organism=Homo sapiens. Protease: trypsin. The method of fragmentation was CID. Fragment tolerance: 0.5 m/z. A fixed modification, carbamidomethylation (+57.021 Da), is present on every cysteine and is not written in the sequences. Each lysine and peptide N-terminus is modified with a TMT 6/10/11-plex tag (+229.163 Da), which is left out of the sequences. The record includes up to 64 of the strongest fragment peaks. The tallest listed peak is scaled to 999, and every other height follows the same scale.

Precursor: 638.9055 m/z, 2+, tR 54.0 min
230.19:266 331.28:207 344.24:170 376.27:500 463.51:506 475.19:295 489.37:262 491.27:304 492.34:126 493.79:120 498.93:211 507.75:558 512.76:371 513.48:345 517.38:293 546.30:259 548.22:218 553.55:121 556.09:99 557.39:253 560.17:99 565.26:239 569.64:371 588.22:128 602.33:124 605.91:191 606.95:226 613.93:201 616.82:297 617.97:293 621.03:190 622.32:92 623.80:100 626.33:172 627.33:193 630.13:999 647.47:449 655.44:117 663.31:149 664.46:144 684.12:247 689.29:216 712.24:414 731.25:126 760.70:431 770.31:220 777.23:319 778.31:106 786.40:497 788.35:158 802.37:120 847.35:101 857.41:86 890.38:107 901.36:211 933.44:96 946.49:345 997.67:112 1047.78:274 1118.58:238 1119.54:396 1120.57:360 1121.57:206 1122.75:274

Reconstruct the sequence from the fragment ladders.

Since the precursor at m/z 638.9055 has charge 2+, its neutral mass is 1275.796 Da.

Here is the y series, read from the C-terminus and starting from water plus a proton (19.018):
y1 376.27: +357.25 = K(+229.16)
y3 546.30: +170.03 = possibly A + V, or G + L/I (order not shown)
y4 647.47: +101.17 = T
y5 760.70: +113.23 = L/I
y6 946.49: +185.79 = W
How far from the last y ion to MH+? 330.31 = T with the terminal +229.16

b series, reading in from the N-terminus, initial value a proton (1.007):
b1 331.28: +330.27 = T with the terminal +229.16
b2 517.38: +186.10 = W
b4 731.25: +213.87 = possibly D + V, or L/I + T (order not shown)
b5 788.35: +57.10 = G
b6 901.36: +113.01 = L/I
From the last b ion to the whole peptide (MH+ - H2O): 357.43 = K(+229.16)

Sequence matched: TWITGLK (theoretical mass 1275.796 Da). The ladders do not distinguish L from I.

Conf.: 0.99
Fragment assignments: {"331.28": "b1", "376.27": "y1", "489.37": "y2 or a2", "517.38": "b2", "546.30": "y3", "602.33": "a3", "630.13": "precursor-H2O++", "647.47": "y4", "731.25": "b4", "760.70": "y5", "788.35": "b5", "901.36": "b6", "946.49": "y6"}